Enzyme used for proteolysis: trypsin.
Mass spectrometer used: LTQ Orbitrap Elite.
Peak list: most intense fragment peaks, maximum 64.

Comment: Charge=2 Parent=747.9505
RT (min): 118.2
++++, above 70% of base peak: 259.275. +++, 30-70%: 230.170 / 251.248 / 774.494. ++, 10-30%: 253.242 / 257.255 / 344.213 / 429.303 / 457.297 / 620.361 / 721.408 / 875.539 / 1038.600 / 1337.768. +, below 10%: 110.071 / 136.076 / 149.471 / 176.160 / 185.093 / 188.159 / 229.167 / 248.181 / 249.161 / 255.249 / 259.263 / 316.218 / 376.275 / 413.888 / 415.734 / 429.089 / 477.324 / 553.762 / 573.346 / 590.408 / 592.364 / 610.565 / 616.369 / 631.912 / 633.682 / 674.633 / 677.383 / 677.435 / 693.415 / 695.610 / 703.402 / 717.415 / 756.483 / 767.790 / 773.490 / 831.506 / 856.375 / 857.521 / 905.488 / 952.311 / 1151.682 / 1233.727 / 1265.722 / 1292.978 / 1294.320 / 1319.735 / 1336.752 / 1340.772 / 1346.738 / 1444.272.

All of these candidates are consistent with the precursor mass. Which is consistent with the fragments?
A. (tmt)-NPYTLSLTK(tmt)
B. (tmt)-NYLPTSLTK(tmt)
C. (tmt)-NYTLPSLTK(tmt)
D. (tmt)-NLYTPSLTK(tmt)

D

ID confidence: very strong
Fragment annotation:
136.076,Imm-Y
185.093,PS internal
230.170,cleaved tag
316.218,a(1)
344.213,b(1)
376.275,y(1)
429.303,a(2)
457.297,b(2)
477.324,y(2)
590.408,y(3)
592.364,a(3)
620.361,b(3)
677.435,y(4)
693.415,a(4)
703.402,b(4)-18
721.408,b(4)
756.483,y(5)-18
774.494,y(5)
857.521,y(6)-18
875.539,y(6)
905.488,b(6)
1038.600,y(7)
1151.682,y(8)